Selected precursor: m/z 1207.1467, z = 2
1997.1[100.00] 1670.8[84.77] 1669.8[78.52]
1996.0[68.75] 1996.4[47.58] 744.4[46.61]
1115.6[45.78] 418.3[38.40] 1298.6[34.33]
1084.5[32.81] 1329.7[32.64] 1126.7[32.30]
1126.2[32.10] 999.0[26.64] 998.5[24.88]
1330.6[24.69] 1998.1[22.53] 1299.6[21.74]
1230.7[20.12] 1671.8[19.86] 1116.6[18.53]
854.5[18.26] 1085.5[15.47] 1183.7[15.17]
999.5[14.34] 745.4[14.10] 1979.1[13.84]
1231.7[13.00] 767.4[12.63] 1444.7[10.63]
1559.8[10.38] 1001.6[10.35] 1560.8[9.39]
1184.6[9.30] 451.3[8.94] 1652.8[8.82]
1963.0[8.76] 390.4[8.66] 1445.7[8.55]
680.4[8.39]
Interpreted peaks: {"y1": 451.3, "y3": 680.4, "y4": 767.4, "y5": 854.5, "y6": 1001.6, "y7": 1115.6, "y8": 1230.7, "y9": 1329.7, "y10": 1444.7, "y12": 1669.8, "y15": 1996.0, "y15^2": 998.5, "b1": 418.3, "b4": 744.4, "b7": 1084.5, "b8": 1183.7, "b9": 1298.6, "b11": 1559.8, "b15": 1963.0, "y12-NH3": 1652.8, "y15-NH3": 1979.1, "a1": 390.4, "b4 iso1": 745.4, "b7 iso1": 1085.5, "y7 iso1": 1116.6, "b8 iso1": 1184.6, "y8 iso1": 1231.7, "b9 iso1": 1299.6, "y9 iso1": 1330.6, "y10 iso1": 1445.7, "b11 iso1": 1560.8, "y12 iso1": 1670.8}
ID: (tmtpro)-LPTQPQDVDNFSSTQK(tmtpro) - 99%
PTMs: a TMTpro tag on the N-terminus and a TMTpro tag on K16
Elemental formula: C93[13C]14H171N23[15N]4O35
Precursor error: +0.3 ppm
Share of listed intensity explained: 72%
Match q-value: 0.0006
Measured neutral mass: 2412.279 Da
Residues whose order the peaks leave open: P2-Q4, P5-Q6, T14-Q15

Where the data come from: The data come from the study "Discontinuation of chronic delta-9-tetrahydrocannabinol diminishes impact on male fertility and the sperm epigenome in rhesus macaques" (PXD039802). The material is from Macaca mulatta. Experimental condition: run type: fraction series; material: seminal fluid; mixed conditions: pre-THC, moderate THC, heavy THC and post-discontinuation samples plus pooled reference. Digestion: trypsin. The mass spectrometer was Orbitrap Fusion. Low-resolution MS/MS; allow 0.5 m/z on fragment masses.